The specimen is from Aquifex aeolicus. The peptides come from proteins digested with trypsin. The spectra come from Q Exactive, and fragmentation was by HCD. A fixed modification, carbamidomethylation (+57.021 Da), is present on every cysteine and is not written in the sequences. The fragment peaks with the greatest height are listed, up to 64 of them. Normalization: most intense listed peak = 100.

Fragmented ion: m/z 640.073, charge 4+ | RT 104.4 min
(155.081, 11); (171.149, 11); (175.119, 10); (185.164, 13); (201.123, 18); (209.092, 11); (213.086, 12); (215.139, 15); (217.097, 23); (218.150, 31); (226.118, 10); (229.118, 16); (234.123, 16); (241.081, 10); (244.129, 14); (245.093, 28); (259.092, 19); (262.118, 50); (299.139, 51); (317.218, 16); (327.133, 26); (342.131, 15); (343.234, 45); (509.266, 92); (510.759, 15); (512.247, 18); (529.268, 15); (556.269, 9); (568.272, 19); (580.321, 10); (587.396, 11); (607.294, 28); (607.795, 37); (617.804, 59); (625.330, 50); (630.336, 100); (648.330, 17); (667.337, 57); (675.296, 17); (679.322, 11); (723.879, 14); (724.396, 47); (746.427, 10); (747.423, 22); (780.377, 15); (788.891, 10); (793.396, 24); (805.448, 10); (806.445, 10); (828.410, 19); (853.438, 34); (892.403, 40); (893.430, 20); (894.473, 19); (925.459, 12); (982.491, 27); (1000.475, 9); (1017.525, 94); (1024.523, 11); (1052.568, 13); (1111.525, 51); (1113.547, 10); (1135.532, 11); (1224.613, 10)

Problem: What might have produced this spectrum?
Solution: ERPEIVEEELVVDKPM(ox)SVEDAK
Confidence: firm
Other contenders: none in contention

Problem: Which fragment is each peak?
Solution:
y2-NH3 201.123
y2 218.150
y9^2 510.759
b4 512.247
b9^2 556.269
y10^2 568.272
y11^2 617.804
b5 625.330
y6 648.330
y12^2 667.337
y13^2 723.879
b6 724.396
y8-CH4SO 828.410
b7 853.438
y8 892.403
b8 982.491
b9 1111.525
y10 1135.532
b10 1224.613

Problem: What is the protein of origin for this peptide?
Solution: Ribosome hibernation promoting factor (hpf, O67537), residues 155 to 176.